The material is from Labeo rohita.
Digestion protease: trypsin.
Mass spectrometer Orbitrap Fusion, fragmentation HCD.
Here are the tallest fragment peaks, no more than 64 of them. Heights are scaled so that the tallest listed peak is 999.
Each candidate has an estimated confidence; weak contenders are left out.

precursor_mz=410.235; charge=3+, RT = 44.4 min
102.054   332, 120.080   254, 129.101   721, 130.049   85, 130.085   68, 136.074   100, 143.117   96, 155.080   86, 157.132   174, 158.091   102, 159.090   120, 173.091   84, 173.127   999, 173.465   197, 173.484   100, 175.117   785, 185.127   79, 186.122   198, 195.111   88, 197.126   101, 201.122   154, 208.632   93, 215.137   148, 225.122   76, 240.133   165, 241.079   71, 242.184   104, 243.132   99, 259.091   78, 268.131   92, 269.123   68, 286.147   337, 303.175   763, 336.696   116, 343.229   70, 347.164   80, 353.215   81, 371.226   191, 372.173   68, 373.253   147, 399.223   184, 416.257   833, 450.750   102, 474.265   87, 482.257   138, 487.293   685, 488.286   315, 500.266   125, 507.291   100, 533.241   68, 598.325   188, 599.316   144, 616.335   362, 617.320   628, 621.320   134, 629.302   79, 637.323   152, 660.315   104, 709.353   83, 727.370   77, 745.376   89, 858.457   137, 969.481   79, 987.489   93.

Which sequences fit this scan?
IKELEEALQR
Conf.: 99%

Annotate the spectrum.
y3 at 416.257, y1 at 175.117, y2 at 303.175, y4 at 487.293, y5 at 616.335, y2-17 at 286.147, immonium E at 102.054, b3 at 371.226, y5-18 at 598.325, int. AL-28 at 157.132, int. EL-28 at 215.137, y7 at 858.457, int. KELE at 500.266, b2 at 242.184, y1-17 at 158.091, int. EL at 243.132, y3^2 at 208.632, y6 at 745.376, b3-18 at 353.215, int. AL at 185.127, int. EE at 259.091, y6-18 at 727.370, int. EL-18 at 225.122, int. EE-18 at 241.079, a3 at 343.229, int. ELE at 372.173

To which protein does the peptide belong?
Intermediate filament protein ON3 (H4Q32_015946, A0ABQ8LH71), residues 430 to 439 (other genes whose proteins hold it: 2).

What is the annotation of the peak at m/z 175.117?
It is y1 at m/z 175.117: the last residue (R), charge 1+.

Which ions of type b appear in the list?
b2 and b3.

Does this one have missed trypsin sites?
1 (after K2).